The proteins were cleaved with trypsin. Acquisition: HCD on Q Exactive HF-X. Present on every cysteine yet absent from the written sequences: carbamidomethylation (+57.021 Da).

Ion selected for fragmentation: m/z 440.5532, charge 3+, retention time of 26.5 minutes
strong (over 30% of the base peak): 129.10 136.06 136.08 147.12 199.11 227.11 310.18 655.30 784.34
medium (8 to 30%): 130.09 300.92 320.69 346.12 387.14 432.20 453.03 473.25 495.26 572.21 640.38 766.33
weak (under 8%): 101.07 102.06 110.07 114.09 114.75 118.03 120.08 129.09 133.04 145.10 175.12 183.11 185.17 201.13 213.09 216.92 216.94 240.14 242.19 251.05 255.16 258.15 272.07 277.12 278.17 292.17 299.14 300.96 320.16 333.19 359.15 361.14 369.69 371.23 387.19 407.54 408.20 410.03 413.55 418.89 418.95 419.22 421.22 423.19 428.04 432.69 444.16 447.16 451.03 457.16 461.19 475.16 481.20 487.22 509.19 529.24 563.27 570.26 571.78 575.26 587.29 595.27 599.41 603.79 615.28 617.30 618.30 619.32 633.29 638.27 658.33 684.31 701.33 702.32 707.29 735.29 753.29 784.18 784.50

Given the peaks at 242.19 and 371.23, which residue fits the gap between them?
gap=129.04; residue=glutamate (E); residue mass=129.04

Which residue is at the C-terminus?
K (lysine).

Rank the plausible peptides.
1. LKETM(ox)NNYYK 0.99

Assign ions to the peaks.
y1-H2O at 129.10 | imm(Y) at 136.08 | y1 at 147.12 | y2 at 310.18 | y1-NH3 at 130.09 | y3 at 473.25 | y9-NH3++ at 595.27 | y9++ at 603.79 | y5 at 701.33 | imm(E) at 102.06 | y4 at 587.29 | y9-CH4SO++ at 571.78 | y2-H2O at 292.17 | b2 at 242.19 | prec-CH4SO+++ at 419.22 | b5 at 619.32 | y5-NH3 at 684.31 | b3 at 371.23 | y4-NH3 at 570.26

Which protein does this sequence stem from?
Phospholipase (CNY62_07680, A0A1D2KBV0, Brochothrix thermosphacta), residues 155 to 164 (shared; other genes: 1).